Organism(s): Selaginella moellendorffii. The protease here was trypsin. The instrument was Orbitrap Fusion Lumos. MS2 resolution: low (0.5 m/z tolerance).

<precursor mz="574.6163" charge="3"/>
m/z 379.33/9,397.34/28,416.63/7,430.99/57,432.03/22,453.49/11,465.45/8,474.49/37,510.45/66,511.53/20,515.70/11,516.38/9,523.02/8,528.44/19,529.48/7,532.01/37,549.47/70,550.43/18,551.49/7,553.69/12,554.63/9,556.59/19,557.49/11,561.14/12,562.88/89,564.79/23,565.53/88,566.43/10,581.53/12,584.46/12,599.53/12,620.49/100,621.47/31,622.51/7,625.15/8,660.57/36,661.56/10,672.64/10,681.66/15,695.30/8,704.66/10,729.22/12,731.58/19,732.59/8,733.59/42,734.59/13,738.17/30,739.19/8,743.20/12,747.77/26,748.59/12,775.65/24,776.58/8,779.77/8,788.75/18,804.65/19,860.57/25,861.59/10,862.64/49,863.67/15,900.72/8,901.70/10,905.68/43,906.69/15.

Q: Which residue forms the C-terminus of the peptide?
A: Lysine (K)

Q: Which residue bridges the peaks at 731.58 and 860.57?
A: A gap of 128.99 fits glutamate (E), residue mass 129.04.

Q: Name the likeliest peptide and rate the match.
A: ASRPGDFESDGELITK
Estimated probability: 99%

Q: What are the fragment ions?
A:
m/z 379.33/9 n/a,397.34/28 n/a,416.63/7 n/a,430.99/57 b8^2,432.03/22 n/a,453.49/11 n/a,465.45/8 n/a,474.49/37 y4,510.45/66 n/a,511.53/20 n/a,515.70/11 n/a,516.38/9 n/a,523.02/8 n/a,528.44/19 n/a,529.48/7 n/a,532.01/37 b10^2,549.47/70 n/a,550.43/18 n/a,551.49/7 n/a,553.69/12 n/a,554.63/9 n/a,556.59/19 n/a,557.49/11 n/a,561.14/12 n/a,562.88/89 n/a,564.79/23 n/a,565.53/88 n/a,566.43/10 n/a,581.53/12 n/a,584.46/12 b6,599.53/12 n/a,620.49/100 n/a,621.47/31 n/a,622.51/7 n/a,625.15/8 b12^2,660.57/36 y6,661.56/10 y6 M+1,672.64/10 n/a,681.66/15 b13^2,695.30/8 n/a,704.66/10 y13^2,729.22/12 n/a,731.58/19 b7,732.59/8 b7 M+1,733.59/42 n/a,734.59/13 n/a,738.17/30 b14^2,739.19/8 n/a,743.20/12 n/a,747.77/26 n/a,748.59/12 n/a,775.65/24 y7,776.58/8 y7 M+1,779.77/8 n/a,788.75/18 b15^2,804.65/19 n/a,860.57/25 b8,861.59/10 b8 M+1,862.64/49 y8,863.67/15 y8 M+1,900.72/8 n/a,901.70/10 n/a,905.68/43 n/a,906.69/15 n/a.

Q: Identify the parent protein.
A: Uncharacterized protein (SELMODRAFT_443338, D8S0J6), residues 71 to 86.